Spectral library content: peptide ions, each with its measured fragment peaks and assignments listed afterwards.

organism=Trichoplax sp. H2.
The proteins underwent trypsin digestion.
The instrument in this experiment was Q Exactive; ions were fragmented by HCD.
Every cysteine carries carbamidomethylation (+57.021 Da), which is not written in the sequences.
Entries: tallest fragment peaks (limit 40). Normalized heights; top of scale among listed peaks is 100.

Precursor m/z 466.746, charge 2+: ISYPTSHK
69.070 5
70.066 7 imm. P
72.081 4
84.081 15 imm. K-NH3
86.097 100 imm. L/I
96.755 7
110.072 5 imm. H
129.102 17 y1-H2O
130.086 2 y1-NH3
136.075 75 imm. Y
136.084 1
147.113 2 y1
155.117 2
173.128 20 a2
175.119 5
183.113 1 b2-H2O
185.164 1
201.123 13 b2
223.108 4
253.165 2
266.161 2 y2-H2O
276.149 2 y5-H2O²⁺
284.171 6 y2
285.155 7 y5²⁺
346.175 2 b3-H2O
366.687 4 y6²⁺
371.202 1 y3
395.203 2
401.214 1
402.222 21
423.197 2 int. PTSH
441.206 2
457.266 1
457.758 4
472.251 4 y4
551.292 4 y5-H2O
569.304 24 y5
662.342 2
732.361 5 y6
819.392 4 y7
Confidence: confident, 99%

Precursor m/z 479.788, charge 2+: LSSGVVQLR
70.066 73
72.081 39 imm. V
74.061 6
84.045 20 imm. Q-NH3
84.081 16
86.097 100 imm. L/I
96.758 9
101.071 14 imm. Q
102.055 8
110.071 15
120.081 13
129.066 10
129.102 23
130.086 7
136.076 15
143.118 11
147.113 14
159.076 5
173.128 25 a2
175.119 21 y1
187.072 5
199.107 19
201.123 16 b2
217.081 5
226.119 7
227.103 16
234.145 6
272.172 12
279.133 10
403.228 7
406.218 5
415.223 31
515.329 11 y4
516.324 3
603.346 19
604.358 4
614.394 3 y5
671.417 6 y6
732.386 6
758.450 6 y7
Confidence: confident, 99%

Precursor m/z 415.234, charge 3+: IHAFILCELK
86.091 3
86.097 100 imm. L/I
86.102 4
89.060 5
96.756 21
110.071 15 imm. H
120.080 29 imm. F
129.102 38 y1-H2O
130.086 5 y1-NH3
133.085 4
136.075 3
147.112 13 y1
175.118 10
215.138 8
234.122 3
235.106 12
249.120 3
251.148 12 b2
260.195 13 y2
262.084 3 int. CE-CO
288.201 3
290.078 15 int. CE
297.525 3
322.186 22 b3
326.963 3
344.976 17
356.169 3 int. HAF
371.227 3 y3-H2O
377.256 4
403.162 4 int. LCE
409.923 3
425.252 3
441.258 5 a4
445.785 12
469.254 23 b4
502.328 14
549.266 25 y4
582.338 12 b5
627.374 8
662.348 8 y5
Confidence: confident, 99%

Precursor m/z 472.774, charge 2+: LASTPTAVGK
70.066 24 imm. P
72.081 15 imm. V
74.061 7 imm. T
84.045 9
84.081 20 imm. K-NH3
86.097 100 imm. L/I
96.753 3
96.759 7
101.071 2
110.071 6
116.071 2
120.081 3
129.102 42 y1-H2O
130.086 6 y1-NH3
136.076 11
147.113 12 y1
155.082 3
157.133 38 a2
171.076 3
175.119 7
185.128 20 b2
186.123 6 y2-H2O
199.180 3
204.134 3 y2
212.103 2
214.118 3
223.108 5
228.170 3
244.165 10 a3
254.151 2 b3-H2O
260.196 3
286.673 2 y6²⁺
303.202 2 y3
374.240 2 y4
394.209 9
537.337 7
572.343 12 y6
627.381 2
707.370 2
760.416 3 y8
Confidence: confident, 99%

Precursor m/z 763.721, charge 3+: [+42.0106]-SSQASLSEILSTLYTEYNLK
159.091 7
173.128 9 int. SL-CO
181.059 12
185.164 14
187.142 10 int. TL-CO
198.087 40 int. SQ-H2O
199.070 41 b2-H2O
199.179 8
201.122 9 int. SL
215.138 22 int. TL
216.097 63 int. SQ
217.081 21 b2
243.132 20 int. EI
284.159 22
309.117 44
312.155 8 int. LSE-H2O
327.128 35 b3-H2O
330.164 11 int. LSE
345.139 52 b3
374.237 30 y3
398.166 10 b4-H2O
416.174 71 b4
417.188 9
485.195 28 b5-H2O
503.210 7 b5
512.264 8
530.271 7
537.300 31 y4
598.278 34 b6-H2O
616.292 10 b6
666.337 7 y5
767.391 57 y6
814.354 8 b8-H2O
930.452 100 y7
945.454 8 b9
1043.534 26 y8
1144.574 14 y9
1195.600 10
1231.614 29 y10
1344.693 13 y11
Confidence: confident, 99%